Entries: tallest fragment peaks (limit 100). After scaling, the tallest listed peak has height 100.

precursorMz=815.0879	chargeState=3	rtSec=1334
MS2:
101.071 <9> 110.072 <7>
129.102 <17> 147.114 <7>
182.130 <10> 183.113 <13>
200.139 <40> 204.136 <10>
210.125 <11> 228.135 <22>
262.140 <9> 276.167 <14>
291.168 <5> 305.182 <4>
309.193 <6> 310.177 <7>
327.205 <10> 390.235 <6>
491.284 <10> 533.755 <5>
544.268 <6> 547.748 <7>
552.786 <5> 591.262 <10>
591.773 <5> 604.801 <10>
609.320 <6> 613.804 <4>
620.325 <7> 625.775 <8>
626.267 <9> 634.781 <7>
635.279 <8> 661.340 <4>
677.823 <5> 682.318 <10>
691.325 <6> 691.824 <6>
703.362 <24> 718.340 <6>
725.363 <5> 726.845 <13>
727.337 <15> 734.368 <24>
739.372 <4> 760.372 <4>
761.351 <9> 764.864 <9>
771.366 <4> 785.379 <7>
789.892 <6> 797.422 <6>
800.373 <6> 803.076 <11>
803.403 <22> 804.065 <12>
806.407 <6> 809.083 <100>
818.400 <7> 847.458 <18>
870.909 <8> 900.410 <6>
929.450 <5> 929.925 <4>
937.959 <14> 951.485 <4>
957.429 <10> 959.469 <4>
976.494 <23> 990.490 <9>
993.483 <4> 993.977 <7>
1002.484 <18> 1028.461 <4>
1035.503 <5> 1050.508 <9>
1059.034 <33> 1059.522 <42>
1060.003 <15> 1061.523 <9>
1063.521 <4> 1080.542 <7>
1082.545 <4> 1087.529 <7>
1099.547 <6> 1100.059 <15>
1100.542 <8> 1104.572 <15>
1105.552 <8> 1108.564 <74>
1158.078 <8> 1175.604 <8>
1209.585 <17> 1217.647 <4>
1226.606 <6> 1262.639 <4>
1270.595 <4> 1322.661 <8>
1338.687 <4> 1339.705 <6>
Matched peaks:
* 147.114 = y1 +K
* 262.140 = y2 +D
* 390.235 = y3 +K
* 491.284 = y4 +T
* 620.325 = y5 +E
* 734.368 = y6 +N
* 847.458 = y7 +I
* 976.494 = y8 +E
* 1104.572 = y9 +Q
* 552.786 = y9^2+
* 1217.647 = y10 +L
* 609.320 = y10^2+
* 937.959 = y15^2+
* 1002.484 = y16^2+ +E
* 1059.034 = y17^2+ +L
* 1108.564 = y18^2+ +V
* 739.372 = y18^3+
* 1158.078 = y19^2+ +V
* 228.135 = b2 +QV
* 327.205 = b3 +V
* 1226.606 = b10
* 613.804 = b10^2+
* 1339.705 = b11 +L
* 129.102 = y1-H2O
* 959.469 = y8-NH3
* 1087.529 = y9-NH3
* 544.268 = y9-NH3^2+
* 929.450 = y15-NH3^2+
* 993.483 = y16-H2O^2+
* 993.977 = y16-NH3^2+
* 1050.508 = y17-NH3^2+
* 1099.547 = y18-H2O^2+
* 1100.059 = y18-NH3^2+
* 210.125 = b2-H2O
* 309.193 = b3-H2O
* 310.177 = b3-NH3
* 951.485 = b8-NH3
* 1080.542 = b9-NH3
* 1209.585 = b10-NH3
* 604.801 = b10-H2O^2+
* 1322.661 = b11-NH3
* 661.340 = b11-H2O^2+
* 725.363 = b12-H2O^2+
* 789.892 = b13-H2O^2+
* 1082.545 = b18-H2O^2+
* 101.071 = a1
* 200.139 = a2
* 809.083 = p-H2O^3+
Proposed sequence: QVVLENREEELQEINETKDK (confidence 99%)
Elemental formula: C102H171N29O40
Calculated monoisotopic mass: 2442.2238 Da
Bond coverage: 15 of 19
Protein match: histidine kinase (Celly_3142, F0RE04)
Residues: 442-461
Organism: Cellulophaga lytica
Precursor neutral mass: 2442.242 Da
Order not shown by the fragments: N6-E10

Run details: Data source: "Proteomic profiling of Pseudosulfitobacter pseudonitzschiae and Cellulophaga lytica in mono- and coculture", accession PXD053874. The study covers Cellulophaga lytica and Pseudosulfitobacter pseudonitzschiae. Sample conditions: material: cells from agar colonies; medium: RMAR agar (1.2% agar). Peptides were generated by digestion with trypsin. MS/MS on Orbitrap Exploris 480, fragmentation by HCD.